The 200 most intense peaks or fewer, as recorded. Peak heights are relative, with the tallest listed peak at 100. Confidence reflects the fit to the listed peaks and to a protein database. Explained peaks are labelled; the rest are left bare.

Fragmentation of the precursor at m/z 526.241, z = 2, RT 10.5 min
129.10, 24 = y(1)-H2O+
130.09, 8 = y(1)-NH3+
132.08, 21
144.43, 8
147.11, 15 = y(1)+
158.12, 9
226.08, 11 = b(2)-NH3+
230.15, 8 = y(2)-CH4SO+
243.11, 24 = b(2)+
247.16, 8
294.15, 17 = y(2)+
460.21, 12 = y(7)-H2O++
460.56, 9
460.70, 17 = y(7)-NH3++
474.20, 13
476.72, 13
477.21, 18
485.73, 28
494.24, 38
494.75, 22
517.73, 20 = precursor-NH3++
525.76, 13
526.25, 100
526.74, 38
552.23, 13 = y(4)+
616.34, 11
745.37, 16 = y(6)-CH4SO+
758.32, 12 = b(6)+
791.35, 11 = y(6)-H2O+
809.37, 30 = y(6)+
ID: NQEKEEM[+15.9949]K (98%)
Chemical formula: C41H70N12O18S
Calculated mass: 1050.4652 Da
Matched intensity: 40%
Backbone bonds with an ion: 4 of 7
Protein: Keratin, type II cytoskeletal 80 (KRT80, Q6KB66)
Location: 81-88
Taxon: Homo sapiens
Neutral mass: 1050.467 Da
Order not fixed by the main ion series: N1-Q2, E3-K4

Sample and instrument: The sample was taken from Homo sapiens. The sample: strain: Caco2; material: cell lysate immunoprecipitate. Protein cleavage by trypsin. Precursors were fragmented using HCD; instrument: Q Exactive HF.